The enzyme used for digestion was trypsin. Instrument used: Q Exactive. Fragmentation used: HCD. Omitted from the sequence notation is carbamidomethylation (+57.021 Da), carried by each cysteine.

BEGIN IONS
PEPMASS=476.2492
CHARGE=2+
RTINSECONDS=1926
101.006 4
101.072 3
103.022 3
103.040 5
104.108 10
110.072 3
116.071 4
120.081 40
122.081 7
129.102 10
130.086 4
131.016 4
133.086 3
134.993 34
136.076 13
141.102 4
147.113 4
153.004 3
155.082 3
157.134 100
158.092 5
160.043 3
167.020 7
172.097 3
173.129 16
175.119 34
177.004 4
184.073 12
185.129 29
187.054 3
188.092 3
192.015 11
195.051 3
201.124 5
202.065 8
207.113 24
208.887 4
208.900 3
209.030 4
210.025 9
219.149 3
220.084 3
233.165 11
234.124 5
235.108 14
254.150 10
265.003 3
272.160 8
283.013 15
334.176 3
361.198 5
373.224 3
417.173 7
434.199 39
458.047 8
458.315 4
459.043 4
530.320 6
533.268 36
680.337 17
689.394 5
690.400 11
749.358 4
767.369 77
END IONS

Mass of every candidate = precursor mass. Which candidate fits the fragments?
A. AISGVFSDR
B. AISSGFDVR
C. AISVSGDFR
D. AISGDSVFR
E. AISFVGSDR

E
Matched b and y ions: 5 for A, 5 for B, 5 for C, 5 for D and 7 for E.

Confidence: 0.99
Assignments: [(120.081, "immonium F"), (157.134, "a2"), (158.092, "y1-NH3"), (173.129, "internal IS-CO"), (175.119, "y1"), (185.129, "b2"), (201.124, "internal IS"), (207.113, "internal SF-CO"), (235.108, "internal SF"), (254.150, "b3-H2O"), (272.160, "b3"), (334.176, "internal SFV"), (417.173, "y4-NH3"), (434.199, "y4"), (533.268, "y5"), (680.337, "y6"), (749.358, "y7-H2O"), (767.369, "y7")]